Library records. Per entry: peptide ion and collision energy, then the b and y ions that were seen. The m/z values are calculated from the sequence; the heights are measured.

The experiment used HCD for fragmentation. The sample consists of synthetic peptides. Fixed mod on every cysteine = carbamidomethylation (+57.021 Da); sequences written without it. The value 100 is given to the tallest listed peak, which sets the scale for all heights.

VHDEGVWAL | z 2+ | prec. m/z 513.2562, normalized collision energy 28
132.102	58	y1
203.139	50	y2
237.135	8	b2
352.162	5	b3
389.218	6	y3
412.190	15	b7^2
447.709	8	b8^2
538.226	20	b5
637.294	100	b6
823.373	63	b7
894.410	40	b8

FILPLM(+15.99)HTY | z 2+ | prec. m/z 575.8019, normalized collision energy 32
182.081	4	y1
261.160	100	b2
283.129	5	y2
374.244	4	b3
389.184	37	y6^2
420.188	22	y3
445.726	11	y7^2
567.223	14	y4
680.307	10	y5
777.360	82	y6
890.444	37	y7

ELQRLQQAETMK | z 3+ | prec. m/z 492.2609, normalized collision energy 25
147.113	7	y1
243.134	6	b2
278.153	5	y2
290.144	4	y5^2
354.173	8	y6^2
379.201	14	y3
384.722	2	b6^2
418.203	2	y7^2
474.745	2	y8^2
508.244	25	y4
527.294	3	b4
552.795	75	y9^2
579.281	62	y5
599.315	2	b10^2
616.824	100	y10^2
673.366	8	y11^2
707.339	72	y6
768.436	2	b6
835.398	16	y7
948.482	4	y8

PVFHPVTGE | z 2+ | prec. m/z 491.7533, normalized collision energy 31
148.060	68	y1
197.128	60	b2
205.082	68	y2
289.658	12	b5^2
306.130	69	y3
339.192	26	b6^2
344.197	22	b3
389.716	26	b7^2
418.227	17	b8^2
481.256	100	b4
502.251	82	y5
578.309	25	b5
677.377	56	b6
778.425	16	b7
786.378	33	y7
835.446	9	b8
885.446	29	y8

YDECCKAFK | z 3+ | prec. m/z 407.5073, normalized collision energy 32
147.113	100	y1
247.160	1	y4^2
279.098	14	b2
294.181	58	y2
327.176	7	y5^2
365.218	51	y3
407.191	47	y6^2
408.140	2	b3
471.712	14	y7^2
493.313	24	y4
529.226	40	y8^2
653.344	45	y5
813.375	57	y6
942.417	3	y7

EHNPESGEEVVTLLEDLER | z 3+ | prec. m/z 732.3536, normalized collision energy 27
175.119	11	y1
267.109	7	b2
304.162	11	y2
381.152	7	b3
417.246	12	y3
440.675	5	b8^2
444.245	2	y7^2
494.769	6	y8^2
505.197	34	b9^2
532.273	26	y4
544.303	3	y9^2
554.731	41	b10^2
604.265	14	b11^2
607.247	5	b5
654.789	24	b12^2
661.315	75	y5
694.279	4	b6
711.331	4	b13^2
751.301	1	b7
767.873	1	b14^2
774.399	100	y6
880.343	11	b8
887.483	40	y7
889.908	1	b16^2
988.531	83	y8
1009.386	50	b9
1087.599	31	y9
1108.454	41	b10
1186.668	4	y10
1207.523	12	b11
1308.570	5	b12
1421.654	1	b13

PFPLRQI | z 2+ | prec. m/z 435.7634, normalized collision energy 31
245.128	8	b2
313.703	12	y5^2
416.262	4	y3
529.346	7	y4
626.398	100	y5
773.467	13	y6

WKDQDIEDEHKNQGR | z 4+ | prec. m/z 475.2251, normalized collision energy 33
158.094	1	b2^2
175.119	6	y1
232.140	8	y2
247.137	1	y6^3
301.672	5	y5^2
315.182	5	b2
328.493	3	y8^3
337.151	8	b5^2
360.199	11	y3
370.202	48	y6^2
371.508	2	y9^3
409.202	3	y10^3
430.208	6	b3
434.723	23	y7^2
458.214	2	b7^2
474.242	50	y4
492.236	53	y8^2
556.758	100	y9^2
558.267	6	b4
571.271	16	y14^3
575.261	5	b14^3
602.337	42	y5
613.300	28	y10^2
670.813	15	y11^2
673.294	30	b5
734.842	4	y12^2
739.396	10	y6
786.378	1	b6
792.356	6	y13^2
868.438	3	y7
983.465	3	y8
1112.508	2	y9

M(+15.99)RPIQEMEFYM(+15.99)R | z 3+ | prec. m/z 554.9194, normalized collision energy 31
175.119	17	y1
201.102	3	b3^2
243.112	5	y3^2
257.644	5	b4^2
304.144	12	b2
316.647	10	y4^2
321.673	39	b5^2
322.154	14	y2
386.195	40	b6^2
446.688	3	y6^2
451.715	5	b7^2
485.218	49	y3
514.281	84	b4
516.236	3	b8^2
632.286	74	y4
642.339	51	b5
761.329	71	y5
771.382	100	b6
892.369	26	y6
902.422	14	b7
1021.412	18	y7
1031.465	13	b8
1149.470	1	y8
1178.533	2	b9

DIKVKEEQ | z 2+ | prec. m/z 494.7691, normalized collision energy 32
147.076	49	y1
229.118	10	b2
276.119	5	y2
357.213	10	b3
380.714	57	y6^2
421.735	6	b7^2
437.256	43	y7^2
456.282	18	b4
533.257	40	y4
632.325	86	y5
713.419	4	b6
760.420	100	y6
842.462	8	b7